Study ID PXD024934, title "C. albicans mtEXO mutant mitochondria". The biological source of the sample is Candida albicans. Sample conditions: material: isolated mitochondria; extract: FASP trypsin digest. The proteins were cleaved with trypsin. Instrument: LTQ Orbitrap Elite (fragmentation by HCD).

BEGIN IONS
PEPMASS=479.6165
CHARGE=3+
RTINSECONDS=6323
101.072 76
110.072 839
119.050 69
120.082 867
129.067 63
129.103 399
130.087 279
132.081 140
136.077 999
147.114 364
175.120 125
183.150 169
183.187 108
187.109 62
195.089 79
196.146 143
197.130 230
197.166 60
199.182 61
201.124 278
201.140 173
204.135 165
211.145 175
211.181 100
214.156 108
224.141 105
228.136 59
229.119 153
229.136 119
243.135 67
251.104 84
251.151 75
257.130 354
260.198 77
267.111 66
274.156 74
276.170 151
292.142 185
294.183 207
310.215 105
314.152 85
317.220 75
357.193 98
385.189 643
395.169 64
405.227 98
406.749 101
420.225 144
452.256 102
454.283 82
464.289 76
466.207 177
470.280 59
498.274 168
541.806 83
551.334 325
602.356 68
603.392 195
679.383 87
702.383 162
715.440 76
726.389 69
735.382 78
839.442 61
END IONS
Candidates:
#1 QLIDINHPLVFK (strong)
Modified residues: none; Molecular formula: C68H109N17O17; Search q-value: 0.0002; Protein match: Protein MSS2, mitochondrial (MSS2, A0A1D8PP45); Precursor neutral mass: 1435.828 Da; Order not shown by the fragments: Q1-I3, D4-H7, P8-L9
Peaks accounted for:
- a1, 101.07
- Imm-H, 110.07
- Imm-F, 120.08
- y1-H2O, 129.10
- y1-NH3, 130.09
- y1, 147.11
- y3^2+, 197.13
- a2, 214.16
- b2-H2O, 224.14
- y2-H2O, 276.17
- y2, 294.18
- internal PLV, 310.22
- b4-H2O, 452.26
- y9^2+, 541.81
- y5, 603.39
- b6-H2O, 679.38